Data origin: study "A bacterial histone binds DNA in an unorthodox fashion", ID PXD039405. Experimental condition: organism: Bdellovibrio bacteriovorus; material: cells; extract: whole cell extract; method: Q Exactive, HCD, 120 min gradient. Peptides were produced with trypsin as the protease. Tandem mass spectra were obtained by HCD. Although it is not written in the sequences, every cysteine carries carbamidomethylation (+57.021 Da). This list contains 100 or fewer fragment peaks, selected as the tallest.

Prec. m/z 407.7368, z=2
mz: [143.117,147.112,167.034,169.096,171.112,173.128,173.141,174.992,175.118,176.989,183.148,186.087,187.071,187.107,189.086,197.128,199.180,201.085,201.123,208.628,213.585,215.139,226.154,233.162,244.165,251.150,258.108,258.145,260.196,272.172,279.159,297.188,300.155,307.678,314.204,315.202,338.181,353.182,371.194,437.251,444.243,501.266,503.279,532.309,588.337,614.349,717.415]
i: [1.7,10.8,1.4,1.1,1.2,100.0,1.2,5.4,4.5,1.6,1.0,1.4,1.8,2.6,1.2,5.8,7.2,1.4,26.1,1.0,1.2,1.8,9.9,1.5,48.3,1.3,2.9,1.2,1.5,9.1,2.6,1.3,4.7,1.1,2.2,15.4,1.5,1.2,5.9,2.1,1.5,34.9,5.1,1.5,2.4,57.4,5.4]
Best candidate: SLLGEAPK
ID confidence: secure, 99%
Runners-up: nothing close
Chemical formula: C36H63N9O12
Calculated monoisotopic mass: 813.4596 Da
Error: -0.7 ppm
Bonds covered: 6 of 7
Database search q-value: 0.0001
Source protein: Glutamine-synthetase adenylyltransferase (B9G79_17420, A0A1Z3NCN4)
Protein's organism: Bdellovibrio bacteriovorus
Precursor neutral mass: 813.459 Da
Order not fixed by the main ion series: S1-L2
Peak labels: y1 +K 147.112 | y2 +P 244.165 | y3 +A 315.202 | y4 +E 444.243 | y5 +G 501.266 | y6 +L 614.349 | y6++ 307.678 | b2 +SL 201.123 | b3 +L 314.204 | y2-H2O 226.154 | a2 173.128 | internal LG-CO 143.117 | internal AP 169.096 | internal LG 171.112 | internal GE 187.071 | internal EA 201.085 | internal GEA 258.108 | internal LGE 300.155 | internal LGEA 371.194